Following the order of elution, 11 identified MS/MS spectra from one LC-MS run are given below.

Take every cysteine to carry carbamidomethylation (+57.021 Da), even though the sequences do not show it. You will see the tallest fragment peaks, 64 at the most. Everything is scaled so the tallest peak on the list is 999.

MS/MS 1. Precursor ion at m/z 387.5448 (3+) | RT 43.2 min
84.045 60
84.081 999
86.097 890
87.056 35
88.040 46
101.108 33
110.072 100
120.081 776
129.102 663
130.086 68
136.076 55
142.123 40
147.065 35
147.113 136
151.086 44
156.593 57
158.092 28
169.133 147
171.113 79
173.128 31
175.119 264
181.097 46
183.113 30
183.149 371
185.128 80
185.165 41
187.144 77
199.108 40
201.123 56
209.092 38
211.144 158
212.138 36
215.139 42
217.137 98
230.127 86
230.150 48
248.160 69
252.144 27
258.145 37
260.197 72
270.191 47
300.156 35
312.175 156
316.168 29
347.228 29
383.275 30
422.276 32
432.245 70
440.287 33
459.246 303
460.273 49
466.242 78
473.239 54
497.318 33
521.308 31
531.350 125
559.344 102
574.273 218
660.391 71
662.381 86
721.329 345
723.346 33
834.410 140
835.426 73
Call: KTPLFDFHR, 0.99
Calculated monoisotopic mass: 1159.6138 Da
Protein's organism: Dicentrarchus labrax
Stretches of unproven order: K1-T2, P3-L4
Peak identities: 84.081 [imm(K-17)], 86.097 [imm(L/I)], 88.040 [imm(D)], 101.108 [a(1)], 110.072 [imm(H)], 120.081 [imm(F)], 156.593 [y(2)^2+], 158.092 [y(1)-17], 171.113 [internal-TP-28], 175.119 [y(1)], 181.097 [internal-TP-18], 183.149 [internal-PL-28], 199.108 [internal-TP], 211.144 [internal-PL], 212.138 [b(2)-18], 230.127 [y(3)^2+], 230.150 [b(2)], 312.175 [y(2)], 422.276 [b(4)-18], 440.287 [b(4)], 459.246 [y(3)], 466.242 [y(7)^2+], 473.239 [internal-PLFD], 574.273 [y(4)]

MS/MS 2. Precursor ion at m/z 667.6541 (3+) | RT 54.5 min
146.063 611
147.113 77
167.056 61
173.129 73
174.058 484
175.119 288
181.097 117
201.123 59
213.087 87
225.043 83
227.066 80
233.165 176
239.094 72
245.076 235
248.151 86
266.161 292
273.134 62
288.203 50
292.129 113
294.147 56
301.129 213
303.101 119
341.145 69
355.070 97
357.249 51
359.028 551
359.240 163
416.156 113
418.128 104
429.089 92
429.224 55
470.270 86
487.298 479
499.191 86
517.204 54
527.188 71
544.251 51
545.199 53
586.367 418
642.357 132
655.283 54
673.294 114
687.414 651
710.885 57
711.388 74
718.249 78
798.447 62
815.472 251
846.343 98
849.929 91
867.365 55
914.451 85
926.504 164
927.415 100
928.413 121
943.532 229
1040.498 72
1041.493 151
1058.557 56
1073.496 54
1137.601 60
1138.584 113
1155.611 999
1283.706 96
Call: (ac)-MEDYHKPDQQTVQALR, 0.99
Calculated monoisotopic mass: 1999.9422 Da
Stretches of unproven order: none
Peak identities: 146.063 [a(1)], 173.129 [internal-TV-28], 174.058 [b(1)], 175.119 [y(1)], 201.123 [internal-TV], 213.087 [internal-PD], 227.066 [internal-ED-18], 245.076 [internal-ED], 266.161 [internal-HK], 273.134 [internal-YH-28], 288.203 [y(2)], 301.129 [internal-YH], 303.101 [b(2)], 341.145 [internal-PDQ], 359.240 [y(3)], 416.156 [internal-DYH], 418.128 [b(3)], 429.224 [internal-YHK], 470.270 [y(4)-17], 487.298 [y(4)], 544.251 [internal-DYHK], 545.199 [internal-EDYH], 586.367 [y(5)], 642.357 [y(11)^2+], 687.414 [y(6)], 710.885 [y(12)^2+], 711.388 [y(12)^2+ iso1], 718.249 [b(5)], 798.447 [y(7)-17], 815.472 [y(7)], 846.343 [b(6)], 849.929 [y(14)^2+], 914.451 [y(15)^2+], 926.504 [y(8)-17], 943.532 [y(8)], 1058.557 [y(9)], 1137.601 [y(10)-18], 1138.584 [y(10)-17], 1155.611 [y(10)], 1283.706 [y(11)]

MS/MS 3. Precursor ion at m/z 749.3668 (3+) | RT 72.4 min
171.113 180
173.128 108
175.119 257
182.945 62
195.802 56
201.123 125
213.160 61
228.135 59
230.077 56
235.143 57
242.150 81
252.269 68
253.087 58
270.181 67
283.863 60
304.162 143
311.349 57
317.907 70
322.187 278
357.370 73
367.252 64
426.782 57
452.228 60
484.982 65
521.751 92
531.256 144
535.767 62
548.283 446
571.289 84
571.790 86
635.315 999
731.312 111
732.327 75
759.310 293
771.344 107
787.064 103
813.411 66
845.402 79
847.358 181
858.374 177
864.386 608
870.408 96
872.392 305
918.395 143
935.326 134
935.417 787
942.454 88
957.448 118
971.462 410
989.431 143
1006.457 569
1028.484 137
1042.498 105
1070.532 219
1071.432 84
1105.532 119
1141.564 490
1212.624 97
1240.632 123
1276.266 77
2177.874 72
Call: LSSSSCHIVVAVAANDSPEFR, 0.99
Calculated monoisotopic mass: 2245.0797 Da
Protein's organism: Dicentrarchus labrax
Stretches of unproven order: L1-S2, S3-H7, N15-D16, P18-E19
Peak identities: 171.113 [internal-VA], 173.128 [a(2)], 175.119 [y(1)], 201.123 [b(2)], 213.160 [internal-IV], 230.077 [internal-ND], 242.150 [internal-AVA], 270.181 [internal-VVA], 322.187 [y(2)], 531.256 [y(4)-17], 535.767 [b(10)^2+], 548.283 [y(4)], 571.289 [b(11)^2+], 571.790 [b(11)^2+ iso1], 635.315 [y(5)], 731.312 [a(7)], 732.327 [y(6)-18], 759.310 [b(7)], 847.358 [y(7)-17], 864.386 [y(7)], 872.392 [b(8)], 918.395 [y(8)-17], 935.417 [y(8)], 971.462 [b(9)], 989.431 [y(9)-17], 1006.457 [y(9)], 1070.532 [b(10)], 1105.532 [y(10)], 1141.564 [b(11)], 1240.632 [b(12)]

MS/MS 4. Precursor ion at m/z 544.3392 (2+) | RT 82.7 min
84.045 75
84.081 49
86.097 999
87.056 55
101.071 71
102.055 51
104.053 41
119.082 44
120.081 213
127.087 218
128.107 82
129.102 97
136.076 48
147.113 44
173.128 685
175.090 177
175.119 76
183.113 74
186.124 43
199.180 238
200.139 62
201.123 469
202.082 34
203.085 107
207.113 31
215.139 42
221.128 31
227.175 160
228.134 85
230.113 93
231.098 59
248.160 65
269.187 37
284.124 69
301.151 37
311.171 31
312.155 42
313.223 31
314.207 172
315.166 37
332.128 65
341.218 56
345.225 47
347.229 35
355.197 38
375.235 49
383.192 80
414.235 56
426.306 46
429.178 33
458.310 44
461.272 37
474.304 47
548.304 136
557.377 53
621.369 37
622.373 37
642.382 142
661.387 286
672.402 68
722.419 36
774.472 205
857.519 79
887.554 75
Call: SLIILSNVTK, 0.99
Calculated monoisotopic mass: 1086.6649 Da
Protein's organism: Dicentrarchus labrax
Stretches of unproven order: S1-L2
Peak identities: 84.081 [imm(K-17)], 86.097 [imm(L/I)], 87.056 [imm(N)], 129.102 [y(1)-18], 147.113 [y(1)], 173.128 [a(2)], 183.113 [b(2)-18], 199.180 [internal-LI-28], 201.123 [b(2)], 202.082 [internal-SN], 227.175 [internal-LI], 248.160 [y(2)], 301.151 [internal-SNV], 314.207 [b(3)], 315.166 [internal-LSN], 347.229 [y(3)], 414.235 [internal-LSNV], 461.272 [y(4)], 548.304 [y(5)], 661.387 [y(6)], 774.472 [y(7)], 887.554 [y(8)]
Probably mixed in: VTQVTEIGKDVIGLR [z=3] - 175.119 [y(1)], 345.225 [y(3)], 458.310 [y(4)], 557.377 [y(5)], 672.402 [y(6)], 857.519 [y(8)]

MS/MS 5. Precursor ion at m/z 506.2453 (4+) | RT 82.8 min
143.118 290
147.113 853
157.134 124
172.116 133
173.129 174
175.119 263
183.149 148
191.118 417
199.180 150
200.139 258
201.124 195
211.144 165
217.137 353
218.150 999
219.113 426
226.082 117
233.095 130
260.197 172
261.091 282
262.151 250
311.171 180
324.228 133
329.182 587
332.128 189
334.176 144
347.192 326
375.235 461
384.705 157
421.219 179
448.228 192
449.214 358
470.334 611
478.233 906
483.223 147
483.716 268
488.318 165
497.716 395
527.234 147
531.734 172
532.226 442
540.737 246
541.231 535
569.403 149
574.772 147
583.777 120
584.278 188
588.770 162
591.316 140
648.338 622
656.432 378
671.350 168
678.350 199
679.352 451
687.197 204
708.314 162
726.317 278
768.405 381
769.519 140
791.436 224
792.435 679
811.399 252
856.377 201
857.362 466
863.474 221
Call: QSIHYNMHSLYGLMEAK, 0.99
Calculated monoisotopic mass: 2020.9499 Da
Protein's organism: Dicentrarchus labrax
Stretches of unproven order: Q1-I3, H4-L10
Peak identities: 147.113 [y(1)], 200.139 [y(2)-18], 201.124 [y(2)-17], 218.150 [y(2)], 233.095 [internal-ME-28], 261.091 [internal-ME], 311.171 [b(3)-18], 329.182 [b(3)], 332.128 [internal-MEA], 334.176 [internal-LYG], 347.192 [y(3)], 448.228 [b(4)-18], 449.214 [b(4)-17], 478.233 [y(4)], 497.716 [b(8)-17^2+], 540.737 [b(9)-18^2+], 541.231 [b(9)-17^2+], 591.316 [y(5)], 648.338 [y(6)], 726.317 [b(6)-17], 811.399 [y(7)], 856.377 [b(7)-18], 857.362 [b(7)-17]

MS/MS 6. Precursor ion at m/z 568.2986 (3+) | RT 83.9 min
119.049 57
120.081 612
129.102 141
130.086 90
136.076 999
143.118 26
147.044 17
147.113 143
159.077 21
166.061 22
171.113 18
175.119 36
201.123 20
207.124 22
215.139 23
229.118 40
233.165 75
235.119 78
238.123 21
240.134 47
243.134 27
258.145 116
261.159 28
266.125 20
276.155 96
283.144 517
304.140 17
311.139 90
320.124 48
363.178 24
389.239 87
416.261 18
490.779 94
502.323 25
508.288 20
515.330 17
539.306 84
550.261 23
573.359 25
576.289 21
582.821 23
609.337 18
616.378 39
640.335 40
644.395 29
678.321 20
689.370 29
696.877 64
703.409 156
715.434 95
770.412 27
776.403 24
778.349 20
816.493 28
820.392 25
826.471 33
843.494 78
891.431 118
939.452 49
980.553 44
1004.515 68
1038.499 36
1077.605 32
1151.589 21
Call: YFLDSPHQAAAILEK, 0.99
Calculated monoisotopic mass: 1701.8726 Da
Protein's organism: Dicentrarchus labrax
Stretches of unproven order: none
Peak identities: 120.081 [imm(F)], 129.102 [y(1)-18], 130.086 [y(1)-17], 136.076 [imm(Y)], 147.113 [y(1)], 201.123 [internal-LD-28], 207.124 [internal-PH-28], 215.139 [internal-LE-28], 229.118 [internal-LD], 233.165 [internal-FL-28], 235.119 [internal-PH], 243.134 [internal-LE], 258.145 [y(2)-18], 261.159 [internal-FL], 266.125 [internal-HQ], 276.155 [y(2)], 283.144 [a(2)], 311.139 [b(2)], 363.178 [internal-PHQ], 389.239 [y(3)], 490.779 [y(9)^2+], 502.323 [y(4)], 539.306 [y(10)^2+], 573.359 [y(5)], 576.289 [internal-PHQAAA], 582.821 [y(11)^2+], 640.335 [y(12)^2+], 644.395 [y(6)], 696.877 [y(13)^2+], 715.434 [y(7)], 770.412 [y(14)^2+], 826.471 [y(8)-17], 843.494 [y(8)], 980.553 [y(9)], 1077.605 [y(10)]

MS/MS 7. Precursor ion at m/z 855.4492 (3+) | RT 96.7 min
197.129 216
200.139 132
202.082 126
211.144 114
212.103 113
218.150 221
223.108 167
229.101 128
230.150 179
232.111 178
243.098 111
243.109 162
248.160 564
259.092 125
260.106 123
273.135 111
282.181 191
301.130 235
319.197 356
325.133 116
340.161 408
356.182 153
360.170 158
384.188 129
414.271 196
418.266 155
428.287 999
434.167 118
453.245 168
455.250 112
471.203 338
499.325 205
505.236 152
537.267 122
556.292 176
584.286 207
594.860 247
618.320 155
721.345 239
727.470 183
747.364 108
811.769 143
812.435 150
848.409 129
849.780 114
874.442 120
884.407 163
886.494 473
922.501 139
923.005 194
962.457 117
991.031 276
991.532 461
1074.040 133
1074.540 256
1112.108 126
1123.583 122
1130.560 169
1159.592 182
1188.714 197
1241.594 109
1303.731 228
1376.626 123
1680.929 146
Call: MPNQLHYTYLDTFGRPVLVATK, 0.99
Calculated monoisotopic mass: 2563.3257 Da
Protein's organism: Dicentrarchus labrax
Stretches of unproven order: N3-Q4, T8-L10, T12-R15, P16-L18, T21-K22
Peak identities: 229.101 [b(2)], 230.150 [y(2)-18], 248.160 [y(2)], 319.197 [y(3)], 325.133 [b(3)-18], 340.161 [internal-PNQ], 418.266 [y(4)], 453.245 [internal-PNQL], 471.203 [b(4)], 556.292 [a(5)], 584.286 [b(5)], 594.860 [y(11)^2+], 721.345 [b(6)], 727.470 [y(7)], 811.769 [y(21)^3+], 849.780 [precursor-17^3+], 884.407 [b(7)], 922.501 [y(16)^2+], 923.005 [y(16)^2+ iso1], 991.031 [y(17)^2+], 991.532 [y(17)^2+ iso1], 1074.040 [b(18)^2+], 1074.540 [b(18)^2+ iso1], 1123.583 [b(19)^2+], 1188.714 [y(11)], 1303.731 [y(12)], 1376.626 [b(11)], 1680.929 [y(15)]

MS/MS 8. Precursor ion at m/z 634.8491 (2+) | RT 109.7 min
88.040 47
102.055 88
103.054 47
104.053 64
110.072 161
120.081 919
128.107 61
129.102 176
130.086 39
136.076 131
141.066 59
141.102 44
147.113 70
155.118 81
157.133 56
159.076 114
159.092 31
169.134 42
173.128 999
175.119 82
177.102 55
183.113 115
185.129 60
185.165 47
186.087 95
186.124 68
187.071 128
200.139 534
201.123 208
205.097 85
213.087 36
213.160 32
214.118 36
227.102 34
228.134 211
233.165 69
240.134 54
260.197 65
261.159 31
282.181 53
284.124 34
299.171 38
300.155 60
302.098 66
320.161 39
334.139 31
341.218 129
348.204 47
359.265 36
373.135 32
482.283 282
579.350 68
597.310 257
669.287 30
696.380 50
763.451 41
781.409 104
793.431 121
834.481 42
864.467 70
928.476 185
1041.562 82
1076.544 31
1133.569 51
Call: NLLFSDGYVLK, 0.99
Calculated monoisotopic mass: 1267.6812 Da
Protein's organism: Dicentrarchus labrax
Stretches of unproven order: N1-L2, S5-D6, G7-Y8
Peak identities: 88.040 [imm(D)], 120.081 [imm(F)], 129.102 [y(1)-18], 130.086 [y(1)-17], 136.076 [imm(Y)], 147.113 [y(1)], 200.139 [a(2)], 228.134 [b(2)], 260.197 [y(2)], 320.161 [internal-GYV], 341.218 [b(3)], 359.265 [y(3)], 579.350 [y(5)], 781.409 [y(7)], 928.476 [y(8)], 1041.562 [y(9)]

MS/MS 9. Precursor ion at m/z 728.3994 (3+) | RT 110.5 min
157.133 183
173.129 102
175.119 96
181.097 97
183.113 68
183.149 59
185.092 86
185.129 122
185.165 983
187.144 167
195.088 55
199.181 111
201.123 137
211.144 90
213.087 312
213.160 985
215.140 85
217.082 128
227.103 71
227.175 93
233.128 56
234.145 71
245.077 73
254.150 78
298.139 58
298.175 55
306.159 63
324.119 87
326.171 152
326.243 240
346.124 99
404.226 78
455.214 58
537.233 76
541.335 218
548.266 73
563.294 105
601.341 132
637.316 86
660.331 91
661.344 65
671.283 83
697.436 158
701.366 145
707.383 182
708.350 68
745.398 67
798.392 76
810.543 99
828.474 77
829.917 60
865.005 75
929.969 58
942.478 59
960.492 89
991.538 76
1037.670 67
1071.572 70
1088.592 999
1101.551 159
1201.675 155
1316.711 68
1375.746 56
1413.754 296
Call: VLIVTDEPDLPYMRPPLSK, 0.99
Calculated monoisotopic mass: 2182.1708 Da
Protein's organism: Dicentrarchus labrax
Stretches of unproven order: V1-L2, V4-E7, P15-L17, S18-K19
Peak identities: 173.129 [internal-VT-28], 183.113 [internal-VT-18], 183.149 [internal-LP-28], 185.092 [internal-PD-28], 185.165 [a(2)], 199.181 [internal-LI-28], 201.123 [internal-VT], 211.144 [internal-LP], 213.087 [internal-PD], 213.160 [b(2)], 217.082 [internal-TD], 227.103 [internal-EP], 227.175 [internal-LI], 234.145 [y(2)], 245.077 [internal-DE], 298.175 [internal-PLS], 326.171 [internal-PDL], 326.243 [b(3)], 346.124 [internal-TDE], 455.214 [internal-EPDL], 541.335 [y(5)], 548.266 [internal-PYMR], 601.341 [y(10)^2+], 697.436 [y(6)], 707.383 [y(12)^2+], 828.474 [y(7)], 991.538 [y(8)], 1071.572 [y(9)-17], 1088.592 [y(9)], 1201.675 [y(10)], 1316.711 [y(11)], 1413.754 [y(12)]

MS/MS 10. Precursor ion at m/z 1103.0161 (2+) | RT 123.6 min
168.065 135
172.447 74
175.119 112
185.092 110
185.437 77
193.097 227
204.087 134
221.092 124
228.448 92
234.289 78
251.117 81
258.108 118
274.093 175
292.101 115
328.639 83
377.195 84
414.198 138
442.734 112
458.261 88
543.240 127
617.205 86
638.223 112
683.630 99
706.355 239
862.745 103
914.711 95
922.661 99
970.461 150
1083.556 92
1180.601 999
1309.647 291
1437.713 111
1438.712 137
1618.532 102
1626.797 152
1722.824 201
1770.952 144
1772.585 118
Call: GYFDPSTQEPLTYSELMAR, 0.99
Calculated monoisotopic mass: 2204.0096 Da
Protein's organism: Dicentrarchus labrax
Stretches of unproven order: G1-Y2, F3-D4, P5-T7, T12-Y13, S14-L16, M17-A18
Peak identities: 175.119 [y(1)], 185.092 [internal-PS], 193.097 [a(2)], 221.092 [b(2)], 258.108 [internal-QE], 377.195 [y(3)], 414.198 [internal-PSTQ], 543.240 [internal-PSTQE], 706.355 [y(6)], 970.461 [y(8)], 1083.556 [y(9)], 1180.601 [y(10)], 1309.647 [y(11)], 1437.713 [y(12)], 1438.712 [y(12) iso1], 1722.824 [y(15)]

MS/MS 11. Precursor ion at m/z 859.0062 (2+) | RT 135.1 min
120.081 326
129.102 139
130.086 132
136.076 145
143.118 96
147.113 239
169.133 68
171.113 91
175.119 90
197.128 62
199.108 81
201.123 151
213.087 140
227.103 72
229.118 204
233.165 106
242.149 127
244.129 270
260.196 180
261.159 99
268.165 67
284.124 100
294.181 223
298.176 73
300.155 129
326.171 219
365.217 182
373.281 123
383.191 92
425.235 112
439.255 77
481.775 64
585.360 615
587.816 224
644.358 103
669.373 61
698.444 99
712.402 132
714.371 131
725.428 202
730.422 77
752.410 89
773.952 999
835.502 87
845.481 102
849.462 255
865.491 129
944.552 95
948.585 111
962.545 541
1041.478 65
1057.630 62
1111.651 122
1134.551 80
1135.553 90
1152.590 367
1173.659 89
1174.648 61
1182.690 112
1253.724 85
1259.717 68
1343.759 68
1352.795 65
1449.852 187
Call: GLPPVAAYLHIPDIIK, 0.99
Calculated monoisotopic mass: 1715.9974 Da
Protein's organism: Dicentrarchus labrax
Stretches of unproven order: G1-L2, P12-D13
Peak identities: 129.102 [y(1)-18], 130.086 [y(1)-17], 136.076 [imm(Y)], 143.118 [a(2)], 147.113 [y(1)], 171.113 [b(2)], 242.149 [internal-VAA], 260.196 [y(2)], 268.165 [b(3)], 294.181 [internal-PPV], 326.171 [internal-IPD], 365.217 [b(4)], 373.281 [y(3)], 439.255 [internal-IPDI], 585.360 [y(5)], 698.444 [y(6)], 725.428 [y(13)^2+], 773.952 [y(14)^2+], 835.502 [y(7)], 948.585 [y(8)], 1111.651 [y(9)], 1182.690 [y(10)], 1253.724 [y(11)], 1352.795 [y(12)], 1449.852 [y(13)]

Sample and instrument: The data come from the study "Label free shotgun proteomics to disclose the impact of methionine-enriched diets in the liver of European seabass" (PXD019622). Sampled organism(s): Dicentrarchus labrax. Sample conditions: material: liver; time: 85 days of feeding. The protein sample was treated with trypsin for digestion. The mass spectrometer used for acquisition was Q Exactive.